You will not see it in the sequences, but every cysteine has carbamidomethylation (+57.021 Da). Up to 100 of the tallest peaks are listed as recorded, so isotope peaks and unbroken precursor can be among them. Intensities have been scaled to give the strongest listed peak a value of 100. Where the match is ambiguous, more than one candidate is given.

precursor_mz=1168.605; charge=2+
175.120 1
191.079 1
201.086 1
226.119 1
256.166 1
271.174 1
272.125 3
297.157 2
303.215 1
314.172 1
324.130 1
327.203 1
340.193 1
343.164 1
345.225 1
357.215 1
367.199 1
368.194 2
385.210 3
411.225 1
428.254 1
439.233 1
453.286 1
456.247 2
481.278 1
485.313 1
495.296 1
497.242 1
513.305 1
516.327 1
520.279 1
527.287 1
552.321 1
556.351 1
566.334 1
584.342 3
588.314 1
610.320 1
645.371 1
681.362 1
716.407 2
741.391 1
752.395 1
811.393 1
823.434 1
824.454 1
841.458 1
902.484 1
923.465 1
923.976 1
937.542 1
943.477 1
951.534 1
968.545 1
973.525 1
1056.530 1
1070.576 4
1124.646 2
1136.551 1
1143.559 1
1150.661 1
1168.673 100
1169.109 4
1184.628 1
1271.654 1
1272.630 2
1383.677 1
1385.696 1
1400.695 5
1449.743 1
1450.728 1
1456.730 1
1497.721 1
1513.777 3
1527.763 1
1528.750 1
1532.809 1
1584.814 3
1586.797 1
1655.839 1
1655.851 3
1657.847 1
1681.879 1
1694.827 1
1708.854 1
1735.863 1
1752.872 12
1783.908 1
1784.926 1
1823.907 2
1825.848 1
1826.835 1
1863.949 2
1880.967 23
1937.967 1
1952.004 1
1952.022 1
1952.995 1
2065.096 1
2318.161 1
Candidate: no reliable match
Measured neutral mass: 2335.195 Da

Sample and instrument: Biological source: Streptomyces rimosus subsp. rimosus. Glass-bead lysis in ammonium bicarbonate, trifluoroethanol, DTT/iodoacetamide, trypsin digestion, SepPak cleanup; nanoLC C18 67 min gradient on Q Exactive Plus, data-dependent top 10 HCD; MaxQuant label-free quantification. Sample details: material: cells. enzyme=trypsin. Peaks come from MaxQuant's processed lists, in which most multiply charged fragments are given as 1+.